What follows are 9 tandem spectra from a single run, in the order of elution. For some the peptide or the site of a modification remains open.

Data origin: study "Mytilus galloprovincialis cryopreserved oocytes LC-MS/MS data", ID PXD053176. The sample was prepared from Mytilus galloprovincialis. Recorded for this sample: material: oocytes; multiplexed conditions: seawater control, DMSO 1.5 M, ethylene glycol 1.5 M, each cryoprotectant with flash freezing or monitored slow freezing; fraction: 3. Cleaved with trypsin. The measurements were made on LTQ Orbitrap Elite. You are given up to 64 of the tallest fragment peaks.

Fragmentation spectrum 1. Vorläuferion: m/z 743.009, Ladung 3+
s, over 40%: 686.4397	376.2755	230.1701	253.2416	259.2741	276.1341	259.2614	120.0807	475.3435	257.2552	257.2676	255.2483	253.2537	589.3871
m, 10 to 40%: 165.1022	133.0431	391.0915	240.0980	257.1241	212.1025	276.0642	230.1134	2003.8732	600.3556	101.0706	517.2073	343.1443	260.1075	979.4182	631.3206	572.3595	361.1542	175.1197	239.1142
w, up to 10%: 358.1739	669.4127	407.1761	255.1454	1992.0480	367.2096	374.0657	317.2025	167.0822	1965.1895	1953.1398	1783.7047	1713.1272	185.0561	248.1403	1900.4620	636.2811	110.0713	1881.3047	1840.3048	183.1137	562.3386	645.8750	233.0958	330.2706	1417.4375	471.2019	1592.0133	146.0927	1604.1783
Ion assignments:
imm Q: 101.0706
imm F: 120.0807
imm C(cam): 133.0431
intact tag: 230.1701
a2: 248.1403
b2: 276.1341
internal QMT-H2O: 343.1443
internal TQQ: 358.1739
internal QMT: 361.1542
y1: 376.2755
internal C[Carbamidomethyl]DD: 391.0915
b3: 407.1761
internal C[Carbamidomethyl]PNV: 471.2019
y2: 475.3435
y3-NH3: 572.3595
y3: 589.3871
b5: 636.2811
y4-NH3: 669.4127
y4: 686.4397
Likeliest peptide: FQMTQQQVC[Carbamidomethyl]DDC[Carbamidomethyl]PNVK[TMT6plex] (0.90)

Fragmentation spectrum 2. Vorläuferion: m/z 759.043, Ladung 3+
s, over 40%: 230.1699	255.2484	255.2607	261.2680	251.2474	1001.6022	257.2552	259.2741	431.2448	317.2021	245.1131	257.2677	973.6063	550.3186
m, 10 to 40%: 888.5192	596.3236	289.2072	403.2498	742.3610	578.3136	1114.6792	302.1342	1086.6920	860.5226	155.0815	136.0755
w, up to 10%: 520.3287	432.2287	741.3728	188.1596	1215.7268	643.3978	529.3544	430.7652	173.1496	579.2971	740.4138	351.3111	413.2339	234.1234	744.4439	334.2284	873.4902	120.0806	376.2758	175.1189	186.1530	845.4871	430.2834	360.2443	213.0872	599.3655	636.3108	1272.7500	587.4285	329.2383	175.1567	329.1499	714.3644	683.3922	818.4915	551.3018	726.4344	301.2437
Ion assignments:
imm Y: 136.0755
intact tag: 230.1699
a1: 301.2437
b1: 329.2383
y1: 376.2758
b2: 430.2834
y3: 520.3287
b3: 529.3544
b4: 643.3978
y4: 683.3922
b5-H2O: 726.4344
y5: 740.4138
b5: 744.4439
a6: 845.4871
b6: 873.4902
Likeliest peptide: [TMT6plex]-VTVNTEM[Oxidation]TPDSN[Deamidated]GYSGK[TMT6plex] (0.70); else other (0.30)

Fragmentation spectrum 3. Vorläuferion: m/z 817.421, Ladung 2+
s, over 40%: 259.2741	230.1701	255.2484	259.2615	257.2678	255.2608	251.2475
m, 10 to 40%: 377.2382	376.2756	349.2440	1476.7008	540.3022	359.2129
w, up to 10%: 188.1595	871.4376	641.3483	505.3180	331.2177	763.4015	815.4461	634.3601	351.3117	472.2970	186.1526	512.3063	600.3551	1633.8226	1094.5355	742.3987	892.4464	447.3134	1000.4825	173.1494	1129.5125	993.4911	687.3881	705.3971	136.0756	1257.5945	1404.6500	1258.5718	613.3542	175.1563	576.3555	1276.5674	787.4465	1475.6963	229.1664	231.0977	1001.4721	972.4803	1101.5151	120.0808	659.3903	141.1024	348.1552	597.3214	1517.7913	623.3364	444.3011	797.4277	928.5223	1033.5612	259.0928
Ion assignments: none made
Likeliest peptide: unknown

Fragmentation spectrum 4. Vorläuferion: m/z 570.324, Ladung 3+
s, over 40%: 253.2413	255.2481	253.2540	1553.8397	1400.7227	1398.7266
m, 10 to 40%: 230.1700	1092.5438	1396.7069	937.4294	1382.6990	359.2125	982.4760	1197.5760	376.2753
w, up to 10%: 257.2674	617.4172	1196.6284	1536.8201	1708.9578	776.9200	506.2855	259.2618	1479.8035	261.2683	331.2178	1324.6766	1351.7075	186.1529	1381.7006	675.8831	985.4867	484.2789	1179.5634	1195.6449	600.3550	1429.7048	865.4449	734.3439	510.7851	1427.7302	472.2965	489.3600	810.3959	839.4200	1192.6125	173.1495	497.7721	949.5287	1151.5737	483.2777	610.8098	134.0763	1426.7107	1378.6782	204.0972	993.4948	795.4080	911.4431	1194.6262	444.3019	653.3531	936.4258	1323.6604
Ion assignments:
intact tag: 230.1700
a1: 331.2178
b1: 359.2125
y1: 376.2753
a2: 444.3019
b2: 472.2965
y2: 489.3600
b3: 600.3550
y3: 617.4172
y9^2: 675.8831
b7: 1092.5438
precursor: 1708.9578
Likeliest peptide: [TMT6plex]-EIQQNLDQIK[TMT6plex] + a sodium ion in place of a proton (+21.982 Da) (site open) (0.40); else other (0.60)

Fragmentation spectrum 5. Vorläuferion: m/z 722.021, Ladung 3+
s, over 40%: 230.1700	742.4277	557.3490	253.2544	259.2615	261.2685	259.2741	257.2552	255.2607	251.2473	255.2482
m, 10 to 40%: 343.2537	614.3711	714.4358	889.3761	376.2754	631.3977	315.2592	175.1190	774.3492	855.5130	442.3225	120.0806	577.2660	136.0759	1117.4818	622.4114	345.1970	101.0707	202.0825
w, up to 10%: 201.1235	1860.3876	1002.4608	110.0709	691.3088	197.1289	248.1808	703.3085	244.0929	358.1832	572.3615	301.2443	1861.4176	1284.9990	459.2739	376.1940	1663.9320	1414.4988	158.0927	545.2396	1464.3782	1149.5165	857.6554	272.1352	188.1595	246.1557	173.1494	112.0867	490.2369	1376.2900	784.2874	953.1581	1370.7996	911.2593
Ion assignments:
imm Q: 101.0707
imm R-NH3: 112.0867
y1-NH3: 158.0927
y1: 175.1190
intact tag: 230.1700
y2-NH3: 272.1352
a1: 315.2592
b1: 343.2537
y3-H2O: 358.1832
y3: 376.1940
b2: 442.3225
y4: 490.2369
b3: 557.3490
y5: 577.2660
b4: 614.3711
y6: 691.3088
y12-NH3^2: 703.3085
a5: 714.4358
b5: 742.4277
y7-CH4SO: 774.3492
b6: 855.5130
y8-CH4SO: 889.3761
y9-CH4SO: 1002.4608
y10-CH4SO: 1117.4818
Likeliest peptide: [TMT6plex]-IVN[Deamidated]GQLQDIDM[Oxidation]NSNSNR (0.99)

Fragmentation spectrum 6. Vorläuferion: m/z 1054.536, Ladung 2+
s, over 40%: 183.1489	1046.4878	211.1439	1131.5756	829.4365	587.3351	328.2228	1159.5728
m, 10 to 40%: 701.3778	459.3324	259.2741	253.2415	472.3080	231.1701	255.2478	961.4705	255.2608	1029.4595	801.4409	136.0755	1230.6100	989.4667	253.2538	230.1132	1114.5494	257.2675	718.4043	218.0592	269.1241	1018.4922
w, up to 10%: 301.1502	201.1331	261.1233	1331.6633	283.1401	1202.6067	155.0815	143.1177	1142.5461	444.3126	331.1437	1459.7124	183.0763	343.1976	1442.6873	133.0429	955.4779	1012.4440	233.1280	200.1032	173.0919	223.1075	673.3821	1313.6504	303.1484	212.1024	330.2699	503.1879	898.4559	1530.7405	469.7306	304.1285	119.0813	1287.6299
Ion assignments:
imm C(cam): 133.0429
imm Y: 136.0755
internal AT-H2O: 155.0815
internal AT: 173.0919
internal PL-CO: 183.1489
internal QA: 200.1032
internal PL: 211.1439
internal TQ-H2O: 212.1024
internal C[Carbamidomethyl]G: 218.0592
internal TQ: 230.1132
y2: 231.1701
internal YP-CO: 233.1280
internal YP: 261.1233
internal ATQ-H2O: 283.1401
internal ATQ: 301.1502
y3: 328.2228
internal C[Carbamidomethyl]GI: 331.1437
internal GIAT: 343.1976
a2: 444.3126
b2: 472.3080
b3: 587.3351
a4: 673.3821
b4: 701.3778
a5: 801.4409
b5: 829.4365
a6: 961.4705
b6: 989.4667
a7: 1018.4922
b7-NH3: 1029.4595
b7: 1046.4878
a8: 1131.5756
b8-NH3: 1142.5461
b8: 1159.5728
a9: 1202.6067
b9: 1230.6100
b10-H2O: 1313.6504
b10: 1331.6633
b11-NH3: 1442.6873
b11: 1459.7124
b12: 1530.7405
Likeliest peptide: NK[TMT6plex]DNQC[Carbamidomethyl]GIATQASYPLV (0.99)

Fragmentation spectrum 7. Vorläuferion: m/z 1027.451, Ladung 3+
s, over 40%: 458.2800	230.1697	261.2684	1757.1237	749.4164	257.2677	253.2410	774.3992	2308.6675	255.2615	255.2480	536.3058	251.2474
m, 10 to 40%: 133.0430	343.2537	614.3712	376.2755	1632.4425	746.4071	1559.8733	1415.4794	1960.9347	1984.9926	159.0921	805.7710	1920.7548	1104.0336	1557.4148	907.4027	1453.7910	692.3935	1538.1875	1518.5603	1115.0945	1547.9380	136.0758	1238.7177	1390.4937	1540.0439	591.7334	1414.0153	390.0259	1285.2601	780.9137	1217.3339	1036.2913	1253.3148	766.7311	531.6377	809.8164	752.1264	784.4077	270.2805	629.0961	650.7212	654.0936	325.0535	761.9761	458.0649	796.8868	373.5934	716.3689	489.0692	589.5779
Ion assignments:
imm C(cam): 133.0430
imm Y: 136.0758
imm W: 159.0921
intact tag: 230.1697
b1: 343.2537
y1: 376.2755
b2: 458.2800
y2: 536.3058
b4: 614.3712
y4: 692.3935
a5: 746.4071
y5: 749.4164
b5: 774.3992
Likeliest peptide: [TMT6plex]-LN[Deamidated]GVC[Carbamidomethyl]WETC[Carbamidomethyl]QSGYSDNDN[Deamidated]GGVC[Carbamidomethyl]K[TMT6plex] (0.80); else [TMT6plex]-LN[Deamidated]GVC[Carbamidomethyl]WETC[Carbamidomethyl]QSGYSDN[Deamidated]DNGGVC[Carbamidomethyl]K[TMT6plex] (0.05)

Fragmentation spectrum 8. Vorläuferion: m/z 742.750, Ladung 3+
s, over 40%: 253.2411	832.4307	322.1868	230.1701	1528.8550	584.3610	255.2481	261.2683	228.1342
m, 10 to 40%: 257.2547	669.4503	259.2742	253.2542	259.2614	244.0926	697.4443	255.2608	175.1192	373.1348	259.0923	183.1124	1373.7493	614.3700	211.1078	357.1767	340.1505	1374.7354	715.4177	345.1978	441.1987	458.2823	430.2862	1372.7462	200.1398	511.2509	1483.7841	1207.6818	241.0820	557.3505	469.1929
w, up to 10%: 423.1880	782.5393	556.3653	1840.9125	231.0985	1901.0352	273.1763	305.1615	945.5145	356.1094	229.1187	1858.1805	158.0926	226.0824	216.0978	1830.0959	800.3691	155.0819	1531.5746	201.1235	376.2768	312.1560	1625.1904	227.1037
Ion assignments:
y1-NH3: 158.0926
y1: 175.1192
a2: 200.1398
b2-NH3: 211.1078
b2: 228.1342
intact tag: 230.1701
y2-NH3: 305.1615
y2: 322.1868
b3-NH3: 340.1505
b3: 357.1767
internal NEE: 373.1348
b4-NH3: 469.1929
internal PGLQD: 511.2509
internal PEK[TMT6plex]: 584.3610
internal LPEK[TMT6plex]: 697.4443
y7: 832.4307
y8: 945.5145
y11: 1528.8550
Likeliest peptide: LNEEVLPEK[TMT6plex]IPGLQDFR (0.90)

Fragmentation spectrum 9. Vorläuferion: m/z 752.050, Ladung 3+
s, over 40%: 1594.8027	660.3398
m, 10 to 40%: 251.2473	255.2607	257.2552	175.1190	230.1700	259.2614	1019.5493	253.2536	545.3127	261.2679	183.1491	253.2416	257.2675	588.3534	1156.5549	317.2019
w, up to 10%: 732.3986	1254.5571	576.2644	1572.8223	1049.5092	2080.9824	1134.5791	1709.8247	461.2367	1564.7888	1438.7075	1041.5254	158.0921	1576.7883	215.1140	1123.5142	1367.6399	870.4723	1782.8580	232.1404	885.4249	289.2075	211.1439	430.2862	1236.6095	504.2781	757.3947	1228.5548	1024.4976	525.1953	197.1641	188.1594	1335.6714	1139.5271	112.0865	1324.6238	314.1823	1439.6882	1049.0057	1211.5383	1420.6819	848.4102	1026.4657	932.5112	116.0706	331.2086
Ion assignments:
imm R-NH3: 112.0865
y1-NH3: 158.0921
y1: 175.1190
internal PI-CO: 183.1491
internal PI: 211.1439
y2-NH3: 215.1140
intact tag: 230.1700
y2: 232.1404
a1: 289.2075
y3-NH3: 314.1823
b1: 317.2019
y3: 331.2086
b2: 430.2862
b3: 545.3127
internal PIIDD[Cation:Na]: 576.2644
b4: 660.3398
y8: 732.3986
b5: 757.3947
b6: 870.4723
y10: 932.5112
y11: 1019.5493
y12-NH3: 1139.5271
y12: 1156.5549
y13-NH3: 1254.5571
y14-NH3: 1367.6399
y16-H2O: 1576.7883
y16: 1594.8027
y17: 1709.8247
Likeliest peptide: [TMT6plex]-SLDDPIIDDSSLGGSSLVGR with a sodium ion in place of a proton (+21.982 Da); the site is not settled (0.90)